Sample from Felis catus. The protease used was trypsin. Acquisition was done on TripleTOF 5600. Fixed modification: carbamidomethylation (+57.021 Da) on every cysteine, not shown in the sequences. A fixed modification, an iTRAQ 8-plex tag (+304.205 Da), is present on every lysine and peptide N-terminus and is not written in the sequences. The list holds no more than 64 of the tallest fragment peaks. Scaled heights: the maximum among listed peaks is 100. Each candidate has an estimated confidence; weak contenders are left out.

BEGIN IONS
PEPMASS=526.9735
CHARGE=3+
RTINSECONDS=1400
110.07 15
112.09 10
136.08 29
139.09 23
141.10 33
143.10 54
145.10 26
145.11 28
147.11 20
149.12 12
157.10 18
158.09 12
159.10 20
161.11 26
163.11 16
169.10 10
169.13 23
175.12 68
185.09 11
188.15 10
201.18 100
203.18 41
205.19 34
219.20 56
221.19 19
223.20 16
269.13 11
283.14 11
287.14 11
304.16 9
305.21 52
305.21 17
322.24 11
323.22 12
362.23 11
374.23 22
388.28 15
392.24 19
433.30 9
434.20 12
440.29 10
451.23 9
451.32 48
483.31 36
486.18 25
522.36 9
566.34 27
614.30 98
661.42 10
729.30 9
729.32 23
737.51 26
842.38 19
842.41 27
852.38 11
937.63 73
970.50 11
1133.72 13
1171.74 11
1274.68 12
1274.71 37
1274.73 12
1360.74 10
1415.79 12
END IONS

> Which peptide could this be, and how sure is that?
1. KIDYFER, 99%

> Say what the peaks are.
y4+ = 614.30; a3+ = 937.63; y1+ = 175.12; b3++ = 483.31; immonium Y = 136.08; y6+ = 842.41; b1+ = 737.51; y5+ = 729.32; cleaved tag = 305.21; y1-NH3+ = 158.09; y3-NH3+ = 434.20; y2-NH3+ = 287.14; immonium R-NH3 = 112.09; y3+ = 451.23; y2+ = 304.16

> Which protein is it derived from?
Eukaryotic translation initiation factor 3 subunit A (EIF3A, A0ABI7WQT7), residues 694 to 700.

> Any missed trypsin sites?
1, located after K1.

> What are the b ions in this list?
b1 and b3.